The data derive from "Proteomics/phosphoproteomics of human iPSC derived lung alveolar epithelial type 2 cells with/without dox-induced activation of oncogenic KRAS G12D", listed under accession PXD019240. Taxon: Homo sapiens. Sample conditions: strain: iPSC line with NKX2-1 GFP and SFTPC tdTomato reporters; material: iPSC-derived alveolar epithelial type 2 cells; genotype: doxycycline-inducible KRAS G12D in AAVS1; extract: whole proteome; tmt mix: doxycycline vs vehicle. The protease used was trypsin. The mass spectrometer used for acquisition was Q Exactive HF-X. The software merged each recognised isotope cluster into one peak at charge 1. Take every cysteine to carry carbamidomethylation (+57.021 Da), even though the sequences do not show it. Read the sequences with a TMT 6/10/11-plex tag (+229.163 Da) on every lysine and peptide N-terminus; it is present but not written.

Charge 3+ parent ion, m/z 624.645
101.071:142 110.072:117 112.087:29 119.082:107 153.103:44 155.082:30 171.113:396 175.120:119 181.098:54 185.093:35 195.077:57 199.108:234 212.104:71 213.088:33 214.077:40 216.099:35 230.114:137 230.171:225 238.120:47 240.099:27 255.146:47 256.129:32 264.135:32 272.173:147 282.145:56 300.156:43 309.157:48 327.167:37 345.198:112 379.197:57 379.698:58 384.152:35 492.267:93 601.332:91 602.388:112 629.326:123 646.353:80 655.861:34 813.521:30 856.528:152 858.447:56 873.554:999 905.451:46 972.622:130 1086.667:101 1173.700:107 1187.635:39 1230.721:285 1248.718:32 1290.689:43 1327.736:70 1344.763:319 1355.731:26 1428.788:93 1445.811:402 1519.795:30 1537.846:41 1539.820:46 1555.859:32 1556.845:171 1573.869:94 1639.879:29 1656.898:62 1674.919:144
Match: DFHQAADGIQEQQR
Certainty: weak, 60%
Runners-up: something else (weak, 40%)
Assignments: tag ion (230.17), Q immonium (101.07), b3 (629.33), y1 (175.12), H immonium (110.07), b1 (345.20), b2 (492.27), a3 (601.33), b4²⁺ (379.20), y7 (858.45), R-NH3 immonium (112.09)